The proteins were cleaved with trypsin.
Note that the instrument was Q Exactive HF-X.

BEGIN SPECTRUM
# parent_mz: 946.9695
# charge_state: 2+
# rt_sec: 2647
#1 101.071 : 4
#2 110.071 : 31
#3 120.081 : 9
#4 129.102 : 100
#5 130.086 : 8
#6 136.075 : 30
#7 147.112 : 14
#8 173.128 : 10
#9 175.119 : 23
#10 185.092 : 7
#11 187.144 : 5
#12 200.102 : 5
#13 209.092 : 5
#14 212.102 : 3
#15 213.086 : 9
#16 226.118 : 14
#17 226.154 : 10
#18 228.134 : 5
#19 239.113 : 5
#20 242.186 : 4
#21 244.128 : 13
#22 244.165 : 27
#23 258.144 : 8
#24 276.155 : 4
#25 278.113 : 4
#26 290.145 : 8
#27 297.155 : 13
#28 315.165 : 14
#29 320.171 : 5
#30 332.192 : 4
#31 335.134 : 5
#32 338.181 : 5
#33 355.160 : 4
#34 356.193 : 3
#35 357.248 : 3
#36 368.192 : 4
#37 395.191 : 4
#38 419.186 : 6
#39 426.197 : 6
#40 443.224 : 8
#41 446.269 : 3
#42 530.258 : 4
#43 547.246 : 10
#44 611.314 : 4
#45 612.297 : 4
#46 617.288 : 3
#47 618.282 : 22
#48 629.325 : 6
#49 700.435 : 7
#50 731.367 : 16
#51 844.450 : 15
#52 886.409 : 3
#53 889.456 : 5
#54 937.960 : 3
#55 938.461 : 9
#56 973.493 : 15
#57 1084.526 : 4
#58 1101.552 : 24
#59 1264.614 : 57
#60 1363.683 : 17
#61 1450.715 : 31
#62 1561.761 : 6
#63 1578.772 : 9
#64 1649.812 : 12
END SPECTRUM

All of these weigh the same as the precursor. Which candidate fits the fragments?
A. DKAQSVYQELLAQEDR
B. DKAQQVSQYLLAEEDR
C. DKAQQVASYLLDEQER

Answer: A
How many b and y ions match? 20 for A, 11 for B and 10 for C.

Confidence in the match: confident, 99%
Assigned peaks: y10 1264.614, y12 1450.715, immonium Y 136.075, y9 1101.552, y1 175.119, y5 618.282, y11 1363.683, y6 731.367, y8 973.493, y7 844.450, b2-H2O 226.118, b3 315.165, b3-H2O 297.155, b2 244.128, y14 1649.812, y4 547.246, y13 1578.772, prec-NH3++ 938.461, y2 290.145, b4 443.224, y3 419.186, b4-NH3 426.197, b6 629.325, internal AQ 200.102, y15++ 889.456, immonium Q 101.071, y9-NH3 1084.526, b5 530.258, b6-H2O 611.314, b6-NH3 612.297, prec-H2O++ 937.960